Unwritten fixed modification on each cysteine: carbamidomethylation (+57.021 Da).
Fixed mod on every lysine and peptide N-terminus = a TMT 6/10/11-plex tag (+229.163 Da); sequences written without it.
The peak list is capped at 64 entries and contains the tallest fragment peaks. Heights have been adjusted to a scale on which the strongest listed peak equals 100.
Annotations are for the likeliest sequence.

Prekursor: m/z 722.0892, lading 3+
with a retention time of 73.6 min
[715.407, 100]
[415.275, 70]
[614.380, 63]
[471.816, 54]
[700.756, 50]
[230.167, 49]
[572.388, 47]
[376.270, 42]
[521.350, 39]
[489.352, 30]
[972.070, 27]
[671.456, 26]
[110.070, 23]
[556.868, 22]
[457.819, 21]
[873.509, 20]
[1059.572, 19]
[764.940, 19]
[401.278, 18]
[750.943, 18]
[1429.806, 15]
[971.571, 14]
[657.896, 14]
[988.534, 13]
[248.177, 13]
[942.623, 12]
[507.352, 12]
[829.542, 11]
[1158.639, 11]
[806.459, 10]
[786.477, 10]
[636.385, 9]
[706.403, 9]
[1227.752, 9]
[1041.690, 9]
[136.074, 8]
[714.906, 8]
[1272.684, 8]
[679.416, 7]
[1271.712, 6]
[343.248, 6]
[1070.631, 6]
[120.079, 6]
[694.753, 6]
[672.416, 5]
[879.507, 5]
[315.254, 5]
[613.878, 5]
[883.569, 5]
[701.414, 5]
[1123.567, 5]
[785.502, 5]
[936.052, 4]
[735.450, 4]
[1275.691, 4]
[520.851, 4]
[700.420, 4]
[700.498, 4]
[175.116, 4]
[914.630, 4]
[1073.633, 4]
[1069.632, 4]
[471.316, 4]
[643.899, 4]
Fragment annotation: 230.167 (tag ion), 315.254 (a1+), 343.248 (b1+), 376.270 (y1+), 415.275 (b3++), 471.816 (b4++), 489.352 (y2+), 521.350 (b5++), 556.868 (b6++), 572.388 (y3-CH4SO+), 614.380 (b7++), 636.385 (y3+), 657.896 (b8++), 671.456 (y4-CH4SO+), 700.498 (b2+), 700.756 (parent-CH4SO+++), 706.403 (b9-H2O++), 715.407 (b9++), 735.450 (y4+), 764.940 (b10++), 786.477 (y5-CH4SO+), 829.542 (b3+), 873.509 (y6-CH4SO+), 914.630 (a4+), 942.623 (b4+), 988.534 (y7-CH4SO+), 1041.690 (b5+), 1059.572 (y8-CH4SO+), 1123.567 (y8+), 1158.639 (y9-CH4SO+), 1227.752 (b7+), 1429.806 (b9+)
Peptide candidates: {"LKEIVADSDVM[Oxidation]LK": "confident, 99%"}
Modifications: oxidation on M11
Elemental formula: C88[13C]12H173N18[15N]3O28S
Share of listed intensity explained: 74%
Bond coverage: 12 of 12
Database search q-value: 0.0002
Precursor neutral mass: 2163.246 Da

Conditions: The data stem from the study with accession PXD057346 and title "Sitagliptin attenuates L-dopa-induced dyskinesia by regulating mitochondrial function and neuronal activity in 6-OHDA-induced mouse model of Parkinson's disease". The specimen is from Mus musculus. The sample: run type: fraction series; material: striatum; mixed conditions: vehicle + L-dopa and sitagliptin + L-dopa; fraction: fraction 09. Protein cleavage by trypsin. The instrument was Orbitrap Exploris 240, and the fragmentation method was HCD.